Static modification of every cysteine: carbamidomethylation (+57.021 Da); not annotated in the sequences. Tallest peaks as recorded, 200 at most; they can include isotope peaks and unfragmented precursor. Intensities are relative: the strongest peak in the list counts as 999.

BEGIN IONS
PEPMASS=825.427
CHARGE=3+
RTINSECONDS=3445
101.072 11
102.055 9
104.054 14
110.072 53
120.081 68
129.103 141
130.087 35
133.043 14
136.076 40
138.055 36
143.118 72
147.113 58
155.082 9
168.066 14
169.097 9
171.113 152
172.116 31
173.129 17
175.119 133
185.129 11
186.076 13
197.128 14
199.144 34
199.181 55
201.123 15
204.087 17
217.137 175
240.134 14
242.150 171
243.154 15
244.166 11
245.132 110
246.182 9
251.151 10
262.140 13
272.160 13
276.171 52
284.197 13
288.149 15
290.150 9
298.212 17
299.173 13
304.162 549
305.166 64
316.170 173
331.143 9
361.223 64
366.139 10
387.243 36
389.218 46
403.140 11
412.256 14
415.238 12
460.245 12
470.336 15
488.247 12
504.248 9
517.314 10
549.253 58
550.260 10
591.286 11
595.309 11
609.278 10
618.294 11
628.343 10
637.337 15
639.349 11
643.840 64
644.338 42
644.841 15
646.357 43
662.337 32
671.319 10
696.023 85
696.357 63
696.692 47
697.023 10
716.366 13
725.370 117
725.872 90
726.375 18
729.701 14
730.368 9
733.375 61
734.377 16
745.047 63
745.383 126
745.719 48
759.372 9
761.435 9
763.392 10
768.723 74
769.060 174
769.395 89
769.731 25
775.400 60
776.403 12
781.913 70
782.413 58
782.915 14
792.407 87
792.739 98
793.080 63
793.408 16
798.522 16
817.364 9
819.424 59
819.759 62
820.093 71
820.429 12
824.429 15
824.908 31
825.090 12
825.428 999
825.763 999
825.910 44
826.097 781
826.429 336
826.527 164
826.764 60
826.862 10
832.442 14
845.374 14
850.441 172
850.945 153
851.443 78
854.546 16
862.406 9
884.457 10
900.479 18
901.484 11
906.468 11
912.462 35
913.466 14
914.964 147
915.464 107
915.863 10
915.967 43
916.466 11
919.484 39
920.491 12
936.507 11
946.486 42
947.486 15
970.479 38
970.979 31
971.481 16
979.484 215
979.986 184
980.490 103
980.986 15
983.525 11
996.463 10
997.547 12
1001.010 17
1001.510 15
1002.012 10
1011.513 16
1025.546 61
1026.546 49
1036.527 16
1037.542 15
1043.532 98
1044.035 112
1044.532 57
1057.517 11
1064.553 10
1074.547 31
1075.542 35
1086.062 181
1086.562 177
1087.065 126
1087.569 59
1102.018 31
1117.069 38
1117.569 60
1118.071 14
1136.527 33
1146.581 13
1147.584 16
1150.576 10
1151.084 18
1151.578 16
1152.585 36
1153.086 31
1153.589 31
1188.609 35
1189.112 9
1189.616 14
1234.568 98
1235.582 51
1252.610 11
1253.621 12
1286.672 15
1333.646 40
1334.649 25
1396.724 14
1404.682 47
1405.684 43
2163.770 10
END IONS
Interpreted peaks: 175.119 is y1 +R, 304.162 is y2 +E, 288.149 is y4 2+ +RD, 862.406 is y7 +GTE, 488.247 is y8 2+ +I, 595.309 is y10 2+ +TI, 1286.672 is y11 +P, 643.840 is y11 2+, 725.370 is y12 2+ +Y, 781.913 is y13 2+ +I, 850.441 is y14 2+ +H, 914.964 is y15 2+ +E, 979.484 is y16 2+ +E, 1043.532 is y17 2+ +K, 1117.069 is y18 2+ +F, 745.047 is y18 3+, 1152.585 is y19 2+ +A, 768.723 is y19 3+, 792.407 is y20 3+ +A, 171.113 is b2 +VA, 242.150 is b3 +A, 389.218 is b4 +F, 517.314 is b5 +K, 646.357 is b6 +E, 775.400 is b7 +E, 912.462 is b8 +H, 1025.546 is b9 +I, 1188.609 is b10 +Y, 1086.062 is b19 2+, 1150.576 is b20 2+ +E, 845.374 is y7-NH3, 716.366 is y12-H2O 2+, 970.479 is y16-H2O 2+, 628.343 is b6-H2O, 143.118 is a2, 361.223 is a4, 997.547 is a9, 819.424 is prec-H2O 3+, 825.428 is prec 3+, 251.151 is HI internal, 272.160 is IGT internal, 276.171 is FK internal, 284.197 is IIG internal, 290.150 is AAF internal, 102.055 is imm E, 110.072 is imm H, 120.081 is imm F, 136.076 is imm Y, 172.116 is b2 M+1, 243.154 is b3 M+1, 305.166 is y2 M+1, 644.338 is y11 2+ M+1, 644.841 is y11 2+ M+2, 725.872 is y12 2+ M+1, 726.375 is y12 2+ M+2, 745.383 is y18 3+ M+1, 745.719 is y18 3+ M+2, 769.060 is y19 3+ M+1, 769.395 is y19 3+ M+2, 769.731 is y19 3+ M+3, 776.403 is b7 M+1, 782.413 is y13 2+ M+1, 782.915 is y13 2+ M+2, 792.739 is y20 3+ M+1, 793.080 is y20 3+ M+2, 793.408 is y20 3+ M+3, 819.759 is prec-H2O 3+ M+1, 820.093 is prec-H2O 3+ M+2, 820.429 is prec-H2O 3+ M+3, 825.763 is prec 3+ M+1, 826.097 is prec 3+ M+2, 826.429 is prec 3+ M+3, 850.945 is y14 2+ M+1, 851.443 is y14 2+ M+2, 913.466 is b8 M+1, 915.464 is y15 2+ M+1, 915.967 is y15 2+ M+2, 916.466 is y15 2+ M+3, 970.979 is y16-H2O 2+ M+1, 971.481 is y16-H2O 2+ M+2, 979.986 is y16 2+ M+1, 980.490 is y16 2+ M+2, 980.986 is y16 2+ M+3, 1026.546 is b9 M+1, 1044.035 is y17 2+ M+1, 1044.532 is y17 2+ M+2, 1086.562 is b19 2+ M+1, 1087.065 is b19 2+ M+2, 1087.569 is b19 2+ M+3, 1117.569 is y18 2+ M+1, 1118.071 is y18 2+ M+2, 1151.084 is b20 2+ M+1, 1151.578 is b20 2+ M+2, 1153.086 is y19 2+ M+1, 1153.589 is y19 2+ M+2, 1189.616 is b10 M+1
Match: VAAFKEEHIYPTIIGTERDER
Posterior probability: 99%
Other contenders: -
Mods: none; Elemental formula: C110H172N30O35; Backbone bonds with an ion: 16 of 20; Protein's organism: Homo sapiens; Neutral mass: 2473.259 Da; Order taken from the database: T12-I13, G15-E17, R18-D19

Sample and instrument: Taxonomy: Homo sapiens. The peptides come from proteins digested with trypsin. Fragmentation used: HCD.